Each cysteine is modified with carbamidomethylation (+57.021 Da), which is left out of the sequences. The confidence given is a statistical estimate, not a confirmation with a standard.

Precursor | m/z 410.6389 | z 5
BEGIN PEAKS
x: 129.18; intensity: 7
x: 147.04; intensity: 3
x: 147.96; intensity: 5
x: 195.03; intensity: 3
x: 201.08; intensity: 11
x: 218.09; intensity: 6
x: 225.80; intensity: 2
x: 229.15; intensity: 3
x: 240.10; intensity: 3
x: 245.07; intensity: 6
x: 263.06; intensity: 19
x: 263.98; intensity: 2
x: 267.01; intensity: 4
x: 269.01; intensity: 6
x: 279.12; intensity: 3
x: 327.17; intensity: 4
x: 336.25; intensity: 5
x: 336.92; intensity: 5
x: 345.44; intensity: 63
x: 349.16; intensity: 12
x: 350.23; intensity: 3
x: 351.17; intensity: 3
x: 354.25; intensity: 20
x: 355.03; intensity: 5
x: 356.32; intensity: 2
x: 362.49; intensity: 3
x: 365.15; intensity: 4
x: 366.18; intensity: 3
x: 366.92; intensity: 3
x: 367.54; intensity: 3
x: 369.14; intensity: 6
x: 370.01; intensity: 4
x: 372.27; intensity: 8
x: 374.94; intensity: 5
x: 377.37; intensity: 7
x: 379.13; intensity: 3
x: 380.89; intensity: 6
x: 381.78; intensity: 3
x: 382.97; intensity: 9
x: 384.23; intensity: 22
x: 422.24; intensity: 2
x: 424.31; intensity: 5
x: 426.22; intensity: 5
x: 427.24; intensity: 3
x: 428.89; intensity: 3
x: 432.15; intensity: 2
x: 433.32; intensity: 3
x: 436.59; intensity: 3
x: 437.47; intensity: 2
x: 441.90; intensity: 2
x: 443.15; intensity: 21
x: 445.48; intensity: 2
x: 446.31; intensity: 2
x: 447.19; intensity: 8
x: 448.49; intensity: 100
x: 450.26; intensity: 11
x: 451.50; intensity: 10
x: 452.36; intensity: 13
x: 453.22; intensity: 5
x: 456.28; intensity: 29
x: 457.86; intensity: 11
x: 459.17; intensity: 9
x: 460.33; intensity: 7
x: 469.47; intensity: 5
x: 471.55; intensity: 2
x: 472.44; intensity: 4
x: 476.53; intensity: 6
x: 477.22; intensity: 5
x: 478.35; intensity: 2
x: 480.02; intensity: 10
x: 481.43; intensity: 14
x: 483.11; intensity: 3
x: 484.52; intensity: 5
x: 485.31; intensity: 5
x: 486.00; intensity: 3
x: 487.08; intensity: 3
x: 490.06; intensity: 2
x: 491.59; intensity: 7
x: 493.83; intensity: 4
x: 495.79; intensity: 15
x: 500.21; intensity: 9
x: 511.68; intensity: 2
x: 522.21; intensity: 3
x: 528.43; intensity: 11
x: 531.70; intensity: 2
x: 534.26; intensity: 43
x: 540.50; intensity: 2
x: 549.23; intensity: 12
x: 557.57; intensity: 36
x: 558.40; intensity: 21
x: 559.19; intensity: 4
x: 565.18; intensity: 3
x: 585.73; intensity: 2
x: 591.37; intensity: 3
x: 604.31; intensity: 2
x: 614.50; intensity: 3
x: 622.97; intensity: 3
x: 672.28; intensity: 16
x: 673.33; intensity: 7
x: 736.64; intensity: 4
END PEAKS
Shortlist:
1) DIKRLIGRKFDEKTMAK | 99%
PTMs: none; Calculated monoisotopic mass: 2048.1565 Da; Explained intensity: 29%; Bond coverage: 7 of 16; Taxon: Schizosaccharomyces pombe; Precursor neutral mass: 2048.158 Da; Order taken from the database: D1-I2, K3-R8, K9-D11, E12-K13
Fragment matches: {"y1+": 147.04, "a2+ or y2-NH3+": 201.08, "y2+": 218.09, "b2+": 229.15, "y3+": 349.16, "y3+ isotope": 350.23, "y6++": 354.25, "b11+++": 448.49, "y4+": 450.26, "b13+++": 534.26, "y9++": 549.23, "b11++": 672.28}

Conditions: The sample originates from Schizosaccharomyces pombe OY26. Sample details: strain: oy26; material: whole cell lysate; extract: in-gel digest with AspN. Proteins were cut into peptides with Asp-N. Note that the data were acquired on LTQ Orbitrap Elite with CID fragmentation. Expect fragment mass errors of up to 0.5 m/z.